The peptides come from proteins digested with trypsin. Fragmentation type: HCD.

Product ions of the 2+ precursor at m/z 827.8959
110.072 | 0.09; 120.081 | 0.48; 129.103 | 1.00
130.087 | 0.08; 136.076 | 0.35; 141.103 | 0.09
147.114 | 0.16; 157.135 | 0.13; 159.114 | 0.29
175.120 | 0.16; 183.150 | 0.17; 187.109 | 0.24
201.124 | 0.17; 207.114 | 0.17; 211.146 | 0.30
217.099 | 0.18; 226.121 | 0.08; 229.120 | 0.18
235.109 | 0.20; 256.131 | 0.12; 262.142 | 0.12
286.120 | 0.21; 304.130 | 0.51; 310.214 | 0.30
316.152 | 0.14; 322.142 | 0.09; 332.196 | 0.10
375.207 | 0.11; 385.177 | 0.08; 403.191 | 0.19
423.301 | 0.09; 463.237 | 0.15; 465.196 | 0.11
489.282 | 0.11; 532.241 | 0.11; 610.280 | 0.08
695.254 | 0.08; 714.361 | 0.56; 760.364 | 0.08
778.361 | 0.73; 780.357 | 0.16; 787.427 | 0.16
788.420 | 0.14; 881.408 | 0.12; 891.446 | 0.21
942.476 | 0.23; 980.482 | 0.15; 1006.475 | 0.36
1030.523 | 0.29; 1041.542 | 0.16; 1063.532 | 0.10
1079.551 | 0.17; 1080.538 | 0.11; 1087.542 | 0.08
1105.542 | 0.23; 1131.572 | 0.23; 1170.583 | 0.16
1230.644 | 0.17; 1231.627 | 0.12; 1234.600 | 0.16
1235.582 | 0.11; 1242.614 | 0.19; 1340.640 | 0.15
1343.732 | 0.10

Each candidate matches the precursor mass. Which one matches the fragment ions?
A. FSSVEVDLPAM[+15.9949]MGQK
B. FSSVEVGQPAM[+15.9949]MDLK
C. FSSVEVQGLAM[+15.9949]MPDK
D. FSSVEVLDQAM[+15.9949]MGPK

Candidate A: FSSVEVDLPAM[+15.9949]MGQK. The b and y ions that match come to 11 for A, 6 for B, 7 for C and 7 for D.

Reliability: 95%
Peak identities:
mz,ion
120.081,imm. F
129.103,y1-H2O
130.087,y1-NH3
147.114,y1
207.114,a2
217.099,b2-H2O
235.109,b2
304.130,b3-H2O
316.152,internal SVE
322.142,b3
332.196,y3
463.237,y4
532.241,b5-H2O
610.280,y5
714.361,y7-CH4SO
778.361,y7
891.446,y8
942.476,y9-CH4SO
1006.475,y9
1041.542,y10-CH4SO
1087.542,y10-H2O
1105.542,y10
1170.583,y11-CH4SO
1234.600,y11